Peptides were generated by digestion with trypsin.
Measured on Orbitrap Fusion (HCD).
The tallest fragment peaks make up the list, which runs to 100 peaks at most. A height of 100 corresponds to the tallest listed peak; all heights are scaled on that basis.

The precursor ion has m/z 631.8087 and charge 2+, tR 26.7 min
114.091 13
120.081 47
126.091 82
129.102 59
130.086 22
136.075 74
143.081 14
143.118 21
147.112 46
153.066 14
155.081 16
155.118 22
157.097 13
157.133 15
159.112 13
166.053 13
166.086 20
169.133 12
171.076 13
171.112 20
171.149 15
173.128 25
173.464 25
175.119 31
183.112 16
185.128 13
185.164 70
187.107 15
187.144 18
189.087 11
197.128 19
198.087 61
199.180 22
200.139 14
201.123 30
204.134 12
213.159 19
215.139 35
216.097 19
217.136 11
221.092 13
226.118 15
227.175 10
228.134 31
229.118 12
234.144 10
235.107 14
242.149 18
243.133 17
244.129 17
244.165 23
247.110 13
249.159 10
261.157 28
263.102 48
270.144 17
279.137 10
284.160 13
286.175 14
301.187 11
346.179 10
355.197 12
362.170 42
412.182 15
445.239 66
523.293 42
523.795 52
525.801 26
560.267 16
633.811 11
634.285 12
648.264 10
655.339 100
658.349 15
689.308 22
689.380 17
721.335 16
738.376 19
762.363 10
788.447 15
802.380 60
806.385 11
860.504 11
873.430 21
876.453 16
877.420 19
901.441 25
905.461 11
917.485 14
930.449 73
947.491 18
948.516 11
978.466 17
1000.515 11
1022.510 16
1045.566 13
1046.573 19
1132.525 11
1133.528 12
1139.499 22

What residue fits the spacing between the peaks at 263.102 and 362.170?
A residue mass of 99.068, that of valine (V), matches the observed gap of 99.068.

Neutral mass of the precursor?
1261.603 Da, where the mass equals 2 times (m/z − 1.00728).

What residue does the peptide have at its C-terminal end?
K (lysine).

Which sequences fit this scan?
FDVVM(+15.99)PADQPK (99%)

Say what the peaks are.
y(1)+ 147.11; y(2)+ 244.17; y(6)+ 655.34; y(7)+ 802.38; y(8)+ 901.44; y(9)+ 1000.52; b(2)+ 263.10; b(3)+ 362.17; y(1)-H2O+ 129.10; y(1)-NH3+ 130.09; y(3)-NH3+ 355.20; y(7)-CH4SO+ 738.38; a(2)+ 235.11; F immonium 120.08